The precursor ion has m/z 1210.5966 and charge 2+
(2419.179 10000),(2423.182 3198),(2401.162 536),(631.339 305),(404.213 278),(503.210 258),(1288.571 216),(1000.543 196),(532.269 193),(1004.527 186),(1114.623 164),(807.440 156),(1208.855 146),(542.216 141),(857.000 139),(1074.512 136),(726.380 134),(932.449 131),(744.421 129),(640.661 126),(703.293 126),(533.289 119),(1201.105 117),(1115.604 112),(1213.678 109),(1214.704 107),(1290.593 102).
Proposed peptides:
1. TNDTAGDGTTTATVLGQ(deam)AIVQEGAK (0.50)
2. TNDTAGDGTTTATVLGQAIVQEGAK as its M+1 isotope (0.10)
A deamidated peptide is hard to tell from a heavier isotope of the unmodified one.
Precursor neutral mass: 2419.179 Da
Ion assignments for the first candidate: 631.339 [y6] | 404.213 [y4] | 503.210 [b5] | 1288.571 [b14-H2O] | 532.269 [y5] | 1114.623 [y11] | 542.216 [b6-H2O] | 744.421 [y7] | 1213.678 [y12]

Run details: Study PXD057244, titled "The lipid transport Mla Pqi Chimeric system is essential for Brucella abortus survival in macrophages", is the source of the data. The sample analysed here came from Brucella abortus. The study characterises Mpc, a lipid transport complex with homology to the Mla and Pqi systems, in Brucella abortus, looking at its roles in envelope stress tolerance, macrophage survival and outer membrane vesicle lipid composition. This proteomics dataset is a Strep-tag pull-down of MpcA from a strain carrying chromosomal MpcA-StrepTag, used to identify its interaction partners. Digested with trypsin. Measurements were performed with timsTOF Pro as the instrument.